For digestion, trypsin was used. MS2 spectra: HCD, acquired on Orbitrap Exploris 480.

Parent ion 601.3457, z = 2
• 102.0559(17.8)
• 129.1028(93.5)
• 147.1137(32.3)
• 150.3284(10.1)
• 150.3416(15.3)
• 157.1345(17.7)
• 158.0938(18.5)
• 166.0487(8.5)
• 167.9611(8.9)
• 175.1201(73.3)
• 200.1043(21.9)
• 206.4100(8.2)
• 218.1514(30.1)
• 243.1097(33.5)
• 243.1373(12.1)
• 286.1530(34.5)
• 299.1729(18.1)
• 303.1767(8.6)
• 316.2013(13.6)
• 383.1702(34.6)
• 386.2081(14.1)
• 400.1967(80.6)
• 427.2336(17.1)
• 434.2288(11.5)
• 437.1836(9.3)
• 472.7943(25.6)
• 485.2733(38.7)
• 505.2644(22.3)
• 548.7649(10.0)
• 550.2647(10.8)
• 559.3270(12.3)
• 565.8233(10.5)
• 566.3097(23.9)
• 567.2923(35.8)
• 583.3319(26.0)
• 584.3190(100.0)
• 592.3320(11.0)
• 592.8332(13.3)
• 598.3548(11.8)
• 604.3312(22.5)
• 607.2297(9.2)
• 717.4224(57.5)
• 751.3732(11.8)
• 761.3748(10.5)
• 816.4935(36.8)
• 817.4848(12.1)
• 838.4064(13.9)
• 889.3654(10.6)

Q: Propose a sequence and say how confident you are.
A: AGEKVIVASEAK - near certain, 99%

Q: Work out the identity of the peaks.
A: 102.06 is immonium E | 129.10 is y1-18 | 147.11 is y1 | 218.15 is y2 | 386.21 is b4 | 434.23 is y4 | 472.79 is y9^2+ | 485.27 is b5 | 505.26 is y5 | 565.82 is y11^2+ | 592.33 is p-18^2+ | 592.83 is p-17^2+ | 598.35 is b6 | 604.33 is y6 | 717.42 is y7 | 816.49 is y8